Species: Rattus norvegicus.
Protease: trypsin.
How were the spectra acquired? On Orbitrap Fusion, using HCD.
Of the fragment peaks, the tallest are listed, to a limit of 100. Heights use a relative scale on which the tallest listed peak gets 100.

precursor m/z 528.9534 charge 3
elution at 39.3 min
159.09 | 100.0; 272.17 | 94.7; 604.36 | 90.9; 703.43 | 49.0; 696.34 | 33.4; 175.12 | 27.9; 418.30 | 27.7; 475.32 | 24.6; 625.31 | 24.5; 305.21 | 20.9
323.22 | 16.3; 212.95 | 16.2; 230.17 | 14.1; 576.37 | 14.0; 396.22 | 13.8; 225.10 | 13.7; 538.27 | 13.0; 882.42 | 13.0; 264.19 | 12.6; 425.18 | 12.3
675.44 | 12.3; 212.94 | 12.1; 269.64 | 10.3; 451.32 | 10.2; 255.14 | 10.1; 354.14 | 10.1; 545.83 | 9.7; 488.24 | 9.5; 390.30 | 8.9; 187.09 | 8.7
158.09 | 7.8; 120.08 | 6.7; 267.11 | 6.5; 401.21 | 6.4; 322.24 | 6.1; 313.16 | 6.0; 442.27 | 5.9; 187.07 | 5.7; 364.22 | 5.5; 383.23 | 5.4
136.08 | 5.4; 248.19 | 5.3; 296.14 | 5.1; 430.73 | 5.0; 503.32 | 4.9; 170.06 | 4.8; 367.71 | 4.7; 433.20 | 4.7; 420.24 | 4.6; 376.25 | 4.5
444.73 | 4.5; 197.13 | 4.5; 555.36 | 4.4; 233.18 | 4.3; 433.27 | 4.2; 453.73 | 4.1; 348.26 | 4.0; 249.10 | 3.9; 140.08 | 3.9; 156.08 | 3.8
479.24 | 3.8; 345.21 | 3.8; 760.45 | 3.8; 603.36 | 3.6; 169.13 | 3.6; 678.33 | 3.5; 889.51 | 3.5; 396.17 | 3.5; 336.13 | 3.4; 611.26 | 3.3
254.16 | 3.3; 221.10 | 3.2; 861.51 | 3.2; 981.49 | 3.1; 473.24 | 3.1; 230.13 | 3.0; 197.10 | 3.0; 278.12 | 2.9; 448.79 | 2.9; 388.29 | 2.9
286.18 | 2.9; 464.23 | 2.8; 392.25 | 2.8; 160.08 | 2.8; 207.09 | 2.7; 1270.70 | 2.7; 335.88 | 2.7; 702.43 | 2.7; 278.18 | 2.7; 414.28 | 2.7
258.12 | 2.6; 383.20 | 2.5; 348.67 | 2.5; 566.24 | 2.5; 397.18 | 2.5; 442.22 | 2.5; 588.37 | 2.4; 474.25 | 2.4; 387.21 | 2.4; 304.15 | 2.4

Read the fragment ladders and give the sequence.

The precursor's neutral mass is 1583.838 Da, given m/z 528.9534 and charge 3+.

y-ion ladder, read starting at the C-terminus, from H2O plus a proton (19.018):
y1 175.12: +156.10 = R
y2 272.17: +97.05 = P
y3 401.21: +129.04 = E
y4 538.27: +137.06 = H
y5 625.31: +87.04 = S
y6 696.34: +71.03 = A
y7 882.42: +186.08 = W
y8 981.49: +99.07 = V
Gap between the last y ion and the whole peptide (MH+): 603.36 = maybe L/I + W, after taking off the terminal +304.21; order not shown

The b series is read from the N-terminus and starts from a proton (1.007):
b1 418.30: +417.29 = L/I with the terminal +304.21
b2 475.32: +57.02 = G
b3 604.36: +129.04 = E
b4 703.43: +99.07 = V
b5 889.51: +186.08 = W

Result: (tmtpro)-IGEVWASHEPR, 1583.838 Da (calculated). The mass differences alone cannot distinguish L from I.

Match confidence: near certain, 99%
Peak labels: {"158.09": "y1-NH3", "159.09": "imm W", "175.12": "y1", "187.07": "internal GE", "197.10": "internal SH-CO", "207.09": "internal SH-H2O", "225.10": "internal SH", "230.13": "internal WA-CO", "249.10": "internal HE-H2O", "254.16": "y2-H2O", "255.14": "y2-NH3", "258.12": "internal WA", "267.11": "internal HE", "269.64": "y4²⁺", "272.17": "y2", "278.12": "internal ASH-H2O", "296.14": "internal ASH", "304.15": "y5-H2O²⁺", "305.21": "tag ion", "313.16": "y5²⁺", "336.13": "internal SHE-H2O", "348.67": "y6²⁺", "354.14": "internal SHE", "383.20": "y3-H2O", "390.30": "a1", "401.21": "y3", "418.30": "b1", "425.18": "internal ASHE", "433.20": "y7-NH3²⁺", "475.32": "b2", "538.27": "y4", "576.37": "a3", "604.36": "b3", "625.31": "y5", "675.44": "a4", "678.33": "y6-H2O", "696.34": "y6", "703.43": "b4", "861.51": "a5", "882.42": "y7", "889.51": "b5", "981.49": "y8"}